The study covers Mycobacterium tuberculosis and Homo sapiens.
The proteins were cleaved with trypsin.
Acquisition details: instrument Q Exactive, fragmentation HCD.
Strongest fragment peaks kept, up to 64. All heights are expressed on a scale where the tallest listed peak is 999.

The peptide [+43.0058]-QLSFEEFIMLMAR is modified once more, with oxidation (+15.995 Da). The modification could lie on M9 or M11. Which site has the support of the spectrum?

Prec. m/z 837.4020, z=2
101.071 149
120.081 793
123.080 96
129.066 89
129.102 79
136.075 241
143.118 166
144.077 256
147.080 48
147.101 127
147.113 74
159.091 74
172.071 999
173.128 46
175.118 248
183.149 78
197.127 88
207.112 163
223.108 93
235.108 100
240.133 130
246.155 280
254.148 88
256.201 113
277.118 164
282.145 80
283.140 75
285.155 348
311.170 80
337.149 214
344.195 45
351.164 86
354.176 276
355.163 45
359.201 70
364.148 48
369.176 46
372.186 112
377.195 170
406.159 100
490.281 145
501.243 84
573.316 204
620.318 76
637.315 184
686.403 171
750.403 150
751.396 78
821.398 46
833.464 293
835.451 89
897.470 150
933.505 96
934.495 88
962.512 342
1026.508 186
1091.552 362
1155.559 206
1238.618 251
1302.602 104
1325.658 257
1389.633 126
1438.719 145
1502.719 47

Position of the modification: M9. Written out: [+43.0058]-QLSFEEFIM[+15.9949]LMAR. y3 at 377.195 and y4 at 490.281: consistent with M9, not with M11.

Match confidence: 0.90
Assigned peaks: immonium Q = 101.07 | immonium F = 120.08 | a1 = 144.08 | b1 = 172.07 | y1 = 175.12 | int. SF-CO = 207.11 | int. SF = 235.11 | y2 = 246.16 | int. FE = 277.12 | b2 = 285.16 | a3 = 344.20 | b3-H2O = 354.18 | b3-NH3 = 355.16 | int. SFE = 364.15 | b3 = 372.19 | y3 = 377.20 | int. FEE = 406.16 | y4 = 490.28 | b4-H2O = 501.24 | y5-CH4SO = 573.32 | y5 = 637.32 | y6-CH4SO = 686.40 | y6 = 750.40 | y7-CH4SO = 833.46 | y7 = 897.47 | y8-CH4SO = 962.51 | y8 = 1026.51 | y9-CH4SO = 1091.55 | y9 = 1155.56 | y10-CH4SO = 1238.62 | y10 = 1302.60 | y11-CH4SO = 1325.66 | y11 = 1389.63 | y12 = 1502.72